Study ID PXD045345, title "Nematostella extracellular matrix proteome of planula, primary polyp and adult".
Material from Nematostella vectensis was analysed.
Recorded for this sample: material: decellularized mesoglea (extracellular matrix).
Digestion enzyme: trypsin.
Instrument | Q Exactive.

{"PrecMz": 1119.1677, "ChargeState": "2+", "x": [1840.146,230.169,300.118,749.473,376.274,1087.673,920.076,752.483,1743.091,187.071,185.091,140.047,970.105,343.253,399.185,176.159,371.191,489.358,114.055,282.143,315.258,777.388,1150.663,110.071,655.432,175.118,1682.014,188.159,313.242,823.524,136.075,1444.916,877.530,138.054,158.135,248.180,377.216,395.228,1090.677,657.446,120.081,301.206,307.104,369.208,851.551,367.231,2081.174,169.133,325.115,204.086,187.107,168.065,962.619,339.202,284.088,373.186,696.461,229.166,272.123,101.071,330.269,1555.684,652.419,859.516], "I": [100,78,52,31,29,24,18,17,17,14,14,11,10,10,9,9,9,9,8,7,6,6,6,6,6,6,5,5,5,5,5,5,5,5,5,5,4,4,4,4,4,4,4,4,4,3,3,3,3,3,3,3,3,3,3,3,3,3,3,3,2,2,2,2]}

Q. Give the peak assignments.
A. 376.274 y1, 489.358 y2, 652.419 y3, 749.473 y4, 877.530 y5, 1087.673 y7, 1444.916 y8, 920.076 y12(2+), 114.055 b1, 185.091 b2, 300.118 b3, 399.185 b4, 1150.663 b9, 272.123 a3, 371.191 a4, 282.143 internal PPS, 339.202 internal PIQ, 395.228 internal PPSL, 655.432 internal PSLK[TMT6plex], 696.461 internal K[TMT6plex]PIQ, 752.483 internal PPSLK[TMT6plex], 101.071 Imm-Q, 136.075 Imm-Y, 230.169 cleaved tag

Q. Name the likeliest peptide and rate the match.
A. [Acetyl]-AADVPPSLK[TMT6plex]PIQPYLK[TMT6plex] - 0.99

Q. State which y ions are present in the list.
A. y1, y2, y3, y4, y5, y7, y8 and y12.

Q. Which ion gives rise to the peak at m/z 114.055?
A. The ion b1 accounts for m/z 114.055: the first residue (A), charge 1+.